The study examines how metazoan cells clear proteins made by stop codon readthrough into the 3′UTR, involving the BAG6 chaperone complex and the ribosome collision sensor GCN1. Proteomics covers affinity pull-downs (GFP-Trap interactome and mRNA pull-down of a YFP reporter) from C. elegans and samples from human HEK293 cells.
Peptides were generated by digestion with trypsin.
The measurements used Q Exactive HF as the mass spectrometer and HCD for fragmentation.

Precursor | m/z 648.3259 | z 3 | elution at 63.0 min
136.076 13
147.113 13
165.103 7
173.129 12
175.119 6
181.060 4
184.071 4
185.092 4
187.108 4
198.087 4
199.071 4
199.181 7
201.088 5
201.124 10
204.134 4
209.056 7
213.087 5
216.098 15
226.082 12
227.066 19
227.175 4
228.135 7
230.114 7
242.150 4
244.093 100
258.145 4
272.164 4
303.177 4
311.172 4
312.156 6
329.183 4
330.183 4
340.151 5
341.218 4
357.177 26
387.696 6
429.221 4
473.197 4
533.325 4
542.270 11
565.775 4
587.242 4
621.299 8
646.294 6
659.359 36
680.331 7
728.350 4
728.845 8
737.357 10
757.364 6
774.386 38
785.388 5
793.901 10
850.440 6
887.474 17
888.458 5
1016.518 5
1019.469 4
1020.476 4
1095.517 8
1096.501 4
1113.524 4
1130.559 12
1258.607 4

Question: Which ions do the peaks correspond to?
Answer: 147.11 -> y1+ +K; 659.36 -> y6+; 330.18 -> y6++; 774.39 -> y7+ +N[+0.9840]; 387.70 -> y7++; 887.47 -> y8+ +L; 1016.52 -> y9+ +E; 1130.56 -> y10+ +N; 1258.61 -> y11+ +Q; 680.33 -> y12++ +T; 737.36 -> y13++ +N; 793.90 -> y14++ +L; 850.44 -> y15++ +L; 244.09 -> b2+ +DQ; 357.18 -> b3+ +L; 757.36 -> y7-NH3+; 1113.52 -> y10-NH3+; 621.30 -> y11-NH3++; 728.35 -> y13-H2O++; 728.85 -> y13-NH3++; 785.39 -> y14-NH3++; 226.08 -> b2-H2O+; 227.07 -> b2-NH3+; 340.15 -> b3-NH3+; 216.10 -> a2+; 329.18 -> a3+; 199.18 -> internal-LL-CO; 227.18 -> internal-LL; 228.14 -> internal-LN; 230.11 -> internal-TQ; 242.15 -> internal-QL; 341.22 -> internal-LLN; 473.20 -> internal-TQNE

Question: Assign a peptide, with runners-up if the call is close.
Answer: DQLLNTQNELN[+0.9840]GANNRK
Probability: 99%

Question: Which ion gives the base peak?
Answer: m/z 244.093: b2+, the first 2 residues (DQ), charge 1+.

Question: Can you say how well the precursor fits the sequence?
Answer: The m/z should be 648.3241 in theory, so the error is +2.8 ppm.